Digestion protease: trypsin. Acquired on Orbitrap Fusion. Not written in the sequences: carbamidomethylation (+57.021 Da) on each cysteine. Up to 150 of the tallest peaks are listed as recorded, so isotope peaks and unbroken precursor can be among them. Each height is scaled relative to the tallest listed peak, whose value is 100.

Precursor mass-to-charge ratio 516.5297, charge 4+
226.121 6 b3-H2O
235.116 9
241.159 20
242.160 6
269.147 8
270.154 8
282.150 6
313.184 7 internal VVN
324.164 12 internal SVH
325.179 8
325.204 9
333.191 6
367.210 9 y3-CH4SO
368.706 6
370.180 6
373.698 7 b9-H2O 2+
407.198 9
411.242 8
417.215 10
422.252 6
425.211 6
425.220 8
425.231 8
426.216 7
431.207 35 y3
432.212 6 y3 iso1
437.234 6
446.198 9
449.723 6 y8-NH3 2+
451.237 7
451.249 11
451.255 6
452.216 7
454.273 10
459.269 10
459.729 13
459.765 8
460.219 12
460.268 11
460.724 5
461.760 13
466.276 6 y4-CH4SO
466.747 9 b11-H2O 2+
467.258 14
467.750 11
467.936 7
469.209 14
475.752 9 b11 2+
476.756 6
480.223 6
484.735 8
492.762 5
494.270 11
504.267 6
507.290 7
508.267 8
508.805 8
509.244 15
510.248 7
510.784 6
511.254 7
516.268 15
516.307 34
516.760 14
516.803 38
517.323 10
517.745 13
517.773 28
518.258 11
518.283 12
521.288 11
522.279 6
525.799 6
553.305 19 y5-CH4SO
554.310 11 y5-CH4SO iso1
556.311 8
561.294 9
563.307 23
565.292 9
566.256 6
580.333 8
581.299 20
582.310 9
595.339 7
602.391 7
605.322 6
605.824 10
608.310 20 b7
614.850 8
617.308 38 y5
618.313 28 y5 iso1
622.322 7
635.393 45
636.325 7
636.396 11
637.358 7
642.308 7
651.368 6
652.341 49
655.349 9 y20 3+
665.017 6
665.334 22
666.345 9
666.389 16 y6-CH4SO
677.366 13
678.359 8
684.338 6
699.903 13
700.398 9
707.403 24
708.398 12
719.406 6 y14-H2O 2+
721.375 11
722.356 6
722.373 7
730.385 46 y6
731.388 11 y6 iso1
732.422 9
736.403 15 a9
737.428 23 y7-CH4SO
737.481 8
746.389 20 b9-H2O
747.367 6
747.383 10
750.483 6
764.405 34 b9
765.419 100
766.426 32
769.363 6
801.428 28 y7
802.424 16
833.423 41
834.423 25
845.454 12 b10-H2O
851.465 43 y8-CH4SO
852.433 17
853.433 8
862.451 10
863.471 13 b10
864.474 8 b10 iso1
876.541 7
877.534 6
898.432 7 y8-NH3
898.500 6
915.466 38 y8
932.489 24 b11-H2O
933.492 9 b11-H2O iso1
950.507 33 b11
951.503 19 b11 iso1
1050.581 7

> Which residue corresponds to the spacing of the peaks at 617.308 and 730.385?
Delta = 113.077; match: leucine or isoleucine (L/I) (residue mass 113.084).

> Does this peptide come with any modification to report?
Yes, record oxidation on M20.

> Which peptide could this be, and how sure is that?
VSGGLHGVGVSVVNALSVHM(ox)K 99%